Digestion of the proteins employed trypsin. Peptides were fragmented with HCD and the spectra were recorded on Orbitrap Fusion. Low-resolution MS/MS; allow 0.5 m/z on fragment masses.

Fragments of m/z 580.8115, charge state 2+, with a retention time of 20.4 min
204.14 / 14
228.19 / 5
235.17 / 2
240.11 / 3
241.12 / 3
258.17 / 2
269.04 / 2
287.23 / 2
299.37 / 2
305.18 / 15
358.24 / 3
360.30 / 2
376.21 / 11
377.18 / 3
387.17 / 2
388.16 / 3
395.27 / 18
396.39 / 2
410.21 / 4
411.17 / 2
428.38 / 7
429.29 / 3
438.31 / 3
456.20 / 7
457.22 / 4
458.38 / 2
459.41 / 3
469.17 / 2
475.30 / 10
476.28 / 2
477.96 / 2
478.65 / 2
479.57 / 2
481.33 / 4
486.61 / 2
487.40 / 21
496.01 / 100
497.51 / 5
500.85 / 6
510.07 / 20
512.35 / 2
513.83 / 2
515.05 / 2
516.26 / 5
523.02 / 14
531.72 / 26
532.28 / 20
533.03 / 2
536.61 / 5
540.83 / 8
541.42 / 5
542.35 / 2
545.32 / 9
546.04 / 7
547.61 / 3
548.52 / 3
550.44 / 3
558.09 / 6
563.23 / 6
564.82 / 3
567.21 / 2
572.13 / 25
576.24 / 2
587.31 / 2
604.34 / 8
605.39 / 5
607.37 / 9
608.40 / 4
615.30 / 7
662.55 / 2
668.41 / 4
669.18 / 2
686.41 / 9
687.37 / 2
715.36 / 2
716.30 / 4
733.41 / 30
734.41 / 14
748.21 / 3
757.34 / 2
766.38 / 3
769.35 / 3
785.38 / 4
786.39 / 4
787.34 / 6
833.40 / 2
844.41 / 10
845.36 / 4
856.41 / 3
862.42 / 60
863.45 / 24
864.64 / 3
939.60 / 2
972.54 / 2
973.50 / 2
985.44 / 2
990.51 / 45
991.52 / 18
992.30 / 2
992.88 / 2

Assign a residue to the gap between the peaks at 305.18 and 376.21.
Here the gap is 71.03, a match for alanine (A) with its residue mass of 71.04.

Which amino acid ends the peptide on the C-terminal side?
Lysine (K).

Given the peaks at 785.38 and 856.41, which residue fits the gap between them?
Spacing 71.03 -> alanine (A), residue mass 71.04.

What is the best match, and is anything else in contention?
AVKEEEVATGK (confidence 99%)

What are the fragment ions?
- 204.14: y2
- 287.23: y3-H2O
- 305.18: y3
- 376.21: y4
- 377.18: y4 13C
- 410.21: b4-H2O
- 475.30: y5
- 476.28: y5 13C
- 496.01: y9^2+
- 545.32: y10^2+
- 572.13: p-H2O^2+
- 587.31: y6-NH3
- 604.34: y6
- 668.41: b6-H2O
- 686.41: b6
- 687.37: b6 13C
- 715.36: y7-H2O
- 716.30: y7-NH3
- 733.41: y7
- 734.41: y7 13C
- 785.38: b7
- 844.41: y8-H2O
- 856.41: b8
- 862.42: y8
- 863.45: y8 13C
- 972.54: y9-H2O
- 973.50: y9-NH3
- 990.51: y9
- 991.52: y9 13C

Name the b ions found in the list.
b6, b7 and b8.

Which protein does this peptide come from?
Patellin-2 (PATL2, Q56ZI2), residues 62 to 72 (shared; other genes: 3).

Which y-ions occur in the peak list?
y2, y3, y4, y5, y6, y7, y8, y9 and y10.

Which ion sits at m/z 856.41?
Ion: b8. m/z: 856.41. Corresponds to the first 8 residues (AVKEEEVA), charge 1+.